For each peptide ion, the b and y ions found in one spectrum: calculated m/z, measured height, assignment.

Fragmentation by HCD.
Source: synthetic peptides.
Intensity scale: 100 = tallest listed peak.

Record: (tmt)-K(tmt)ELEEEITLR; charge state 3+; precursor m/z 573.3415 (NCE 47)
175.119 100 y1
288.203 14 y2
294.218 11 b1(2+)
358.739 41 b2(2+)
389.251 12 y3
415.281 19 b3(2+)
479.802 51 b4(2+)
502.335 22 y4
544.324 53 b5(2+)
587.428 4 b1
608.845 42 b6(2+)
631.377 12 y5
665.387 1 b7(2+)
716.471 4 b2
760.420 10 y6
829.555 1 b3
889.463 5 y7
958.597 4 b4
1002.547 7 y8
1087.640 4 b5
1131.589 4 y9
1216.682 3 b6

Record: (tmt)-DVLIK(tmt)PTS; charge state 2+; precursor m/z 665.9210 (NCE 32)
304.150 9 y3
345.197 25 b1
444.266 21 b2
514.349 100 b5(2+)
557.350 26 b3
562.876 4 b6(2+)
613.400 28 b7(2+)
661.408 27 y4
670.434 27 b4
774.492 14 y5
887.576 13 y6
986.645 10 y7
1027.692 4 b5

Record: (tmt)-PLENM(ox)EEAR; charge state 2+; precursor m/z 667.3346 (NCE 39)
175.119 54 y1
246.156 100 y2
327.223 2 b1
375.199 22 y3
440.307 21 b2
504.241 10 y4
569.350 32 b3
683.393 26 b4
765.320 3 y6
959.471 4 b6
1088.513 4 b7
1159.550 3 b8

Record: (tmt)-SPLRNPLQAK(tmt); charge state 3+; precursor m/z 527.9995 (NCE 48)
317.202 100 b1
342.224 49 b4(2+)
376.276 70 y1
393.258 2 y5(2+)
399.245 14 b5(2+)
414.255 5 b2
447.313 77 y2
447.772 10 b6(2+)
504.314 8 b7(2+)
527.339 47 b3
528.330 21 y7(2+)
568.343 13 b8(2+)
575.371 56 y3
584.872 3 y8(2+)
603.861 3 b9(2+)
633.398 13 y9(2+)
683.440 6 b4
688.456 17 y4
785.508 28 y5
797.483 3 b5
899.551 6 y6

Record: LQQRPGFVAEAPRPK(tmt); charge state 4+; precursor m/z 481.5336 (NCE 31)
376.276 10 y1
399.263 20 y5(2+)
499.303 30 y7(2+)
561.328 100 y13(3+)
604.014 80 y14(3+)
699.409 10 y11(2+)

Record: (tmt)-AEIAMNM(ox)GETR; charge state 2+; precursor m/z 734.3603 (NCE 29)
175.119 23 y1
276.167 100 y2
301.207 30 b1
430.250 58 b2
462.231 11 y4
543.334 38 b3
614.371 30 b4
723.309 7 y6
745.412 24 b5
854.349 9 y7
859.455 13 b6
925.387 14 y8
1006.490 7 b7
1038.471 15 y9
1167.513 11 y10
1192.554 21 b9

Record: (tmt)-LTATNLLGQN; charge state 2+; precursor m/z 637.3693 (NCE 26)
133.061 10 y1
261.119 21 y2
318.141 36 y3
343.254 3 b1
431.225 14 y4
444.302 2 b2
515.339 7 b3
544.309 4 y5
616.387 8 b4
730.430 66 b5
843.514 100 b6
956.598 88 b7
1013.619 29 b8
1141.678 3 b9

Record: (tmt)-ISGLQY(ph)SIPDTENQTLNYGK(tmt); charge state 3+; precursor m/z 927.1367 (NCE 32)
343.254 11 b1
376.276 38 y1
430.286 7 b2
433.297 90 y2
487.308 8 b3
596.361 53 y3
600.392 27 b4
710.403 78 y4
728.450 37 b5
804.907 29 y12(2+)
823.488 42 y5
924.535 42 y6
971.480 19 b6
1052.594 10 y7
1058.512 48 b7
1166.637 12 y8
1171.596 100 b8
1383.676 7 b10
1608.807 24 y12
1613.766 5 b12

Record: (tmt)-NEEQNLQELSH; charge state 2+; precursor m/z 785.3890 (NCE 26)
156.077 79 y1
243.109 62 y2
356.193 21 y3
485.235 18 y4
602.298 7 b3
726.378 8 y6
730.357 15 b4
844.400 33 b5
957.484 44 b6
1085.542 49 b7
1214.585 69 b8
1327.669 88 b9
1414.701 100 b10

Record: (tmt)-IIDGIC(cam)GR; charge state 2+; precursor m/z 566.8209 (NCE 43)
175.119 23 y1
232.140 10 y2
343.254 34 b1
392.171 7 y3
456.338 11 b2
505.255 2 y4
562.277 100 y5
571.365 34 b3
628.387 40 b4
677.304 8 y6
741.471 10 b5
790.388 14 y7
901.501 2 b6

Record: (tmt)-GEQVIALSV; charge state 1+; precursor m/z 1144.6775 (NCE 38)
205.118 1 y2
287.192 7 b1
416.234 37 b2
544.293 100 b3
643.361 79 b4
756.445 44 b5
827.482 30 b6
940.567 5 b7

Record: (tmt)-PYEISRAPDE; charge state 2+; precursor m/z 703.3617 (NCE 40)
148.060 8 y1
263.087 21 y2
360.140 72 y3
431.177 17 y4
488.277 57 b6(2+)
490.286 23 b2
523.795 6 b7(2+)
572.322 4 b8(2+)
587.278 7 y5
619.329 100 b3
629.835 48 b9(2+)
674.310 16 y6
732.413 46 b4
787.394 29 y7
819.445 29 b5
916.437 8 y8
975.546 3 b6
1079.500 11 y9